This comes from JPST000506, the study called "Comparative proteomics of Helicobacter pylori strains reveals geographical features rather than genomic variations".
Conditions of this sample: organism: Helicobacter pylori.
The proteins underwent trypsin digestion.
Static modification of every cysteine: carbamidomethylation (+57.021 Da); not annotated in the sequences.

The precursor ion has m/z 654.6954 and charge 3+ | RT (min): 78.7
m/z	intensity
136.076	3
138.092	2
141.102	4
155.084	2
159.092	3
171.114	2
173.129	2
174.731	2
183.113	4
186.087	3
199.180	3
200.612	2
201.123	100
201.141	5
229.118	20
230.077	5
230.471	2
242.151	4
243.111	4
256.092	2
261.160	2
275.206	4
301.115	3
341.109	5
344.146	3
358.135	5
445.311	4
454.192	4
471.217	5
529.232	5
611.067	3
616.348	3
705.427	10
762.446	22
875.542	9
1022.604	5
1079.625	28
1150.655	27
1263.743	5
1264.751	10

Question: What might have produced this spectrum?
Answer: DLDNAGLIAGFIGPYGLKK
Posterior probability: 99%

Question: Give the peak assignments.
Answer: 136.076 = immonium Y, 155.084 = int(GP), 171.114 = int(GL), 186.087 = int(NA), 201.123 = a2, 229.118 = b2, 230.077 = int(DN), 242.151 = int(AGL), 243.111 = int(NAG), 261.160 = int(FI), 275.206 = y2, 301.115 = int(DNA), 344.146 = b3, 358.135 = int(DNAG), 445.311 = y4, 529.232 = b5, 616.348 = y18+++, 705.427 = y6, 762.446 = y7, 875.542 = y8, 1022.604 = y9, 1079.625 = y10, 1150.655 = y11, 1263.743 = y12